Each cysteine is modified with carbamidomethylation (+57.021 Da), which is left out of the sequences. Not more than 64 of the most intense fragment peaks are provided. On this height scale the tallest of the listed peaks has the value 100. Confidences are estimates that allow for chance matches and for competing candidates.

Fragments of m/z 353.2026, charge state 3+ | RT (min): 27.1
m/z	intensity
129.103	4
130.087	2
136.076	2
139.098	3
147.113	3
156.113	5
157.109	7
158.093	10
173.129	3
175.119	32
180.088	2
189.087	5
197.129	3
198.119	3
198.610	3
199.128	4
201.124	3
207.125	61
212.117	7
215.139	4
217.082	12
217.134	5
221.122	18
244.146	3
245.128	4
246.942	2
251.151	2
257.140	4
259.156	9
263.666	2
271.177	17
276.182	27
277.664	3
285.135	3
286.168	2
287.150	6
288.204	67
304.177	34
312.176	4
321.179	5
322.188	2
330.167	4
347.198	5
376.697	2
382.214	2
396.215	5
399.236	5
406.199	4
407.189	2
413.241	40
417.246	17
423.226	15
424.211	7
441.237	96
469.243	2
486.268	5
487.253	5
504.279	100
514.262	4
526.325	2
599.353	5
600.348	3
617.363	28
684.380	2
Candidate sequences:
- RFHLSEIR - 0.99
Precursor mass error: +2.9 ppm; Matched intensity: 80%; Bonds covered: 6 of 7; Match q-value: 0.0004; Source protein: Gamma-crystallin C (CRYGC, P07315); Residues: 115-122; Organism: Homo sapiens; Measured neutral mass: 1056.586 Da; Termini: one end was not made by the enzyme
Ion assignments: [(504.279, "y4"), (441.237, "b3"), (288.204, "y2"), (413.241, "a3"), (304.177, "b2"), (175.119, "y1"), (617.363, "y5"), (276.182, "a2"), (221.122, "b3 2+"), (417.246, "y3"), (271.177, "y2-NH3"), (423.226, "b3-H2O"), (217.082, "int. SE"), (158.093, "y1-NH3"), (424.211, "b3-NH3"), (157.109, "y1-H2O"), (212.117, "b3-H2O 2+"), (287.150, "b2-NH3"), (599.353, "y5-H2O"), (399.236, "y3-H2O"), (486.268, "y4-H2O"), (487.253, "y4-NH3"), (347.198, "p-H2O 3+"), (321.179, "b5 2+"), (189.087, "int. SE-CO"), (330.167, "int. LSE"), (257.140, "int. FH-CO"), (312.176, "b5-H2O 2+"), (173.129, "int. LS-CO"), (285.135, "int. FH"), (201.124, "int. LS"), (277.664, "b4 2+"), (286.168, "b2-H2O"), (251.151, "int. HL"), (376.697, "b6-H2O 2+")]

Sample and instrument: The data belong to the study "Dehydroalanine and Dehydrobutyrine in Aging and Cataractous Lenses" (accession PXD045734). The sample was prepared from Homo sapiens. The sample: material: lens fiber cells; extract: urea-insoluble fraction. The digesting enzyme was trypsin. Fragment spectra were generated by HCD and measured on Q Exactive.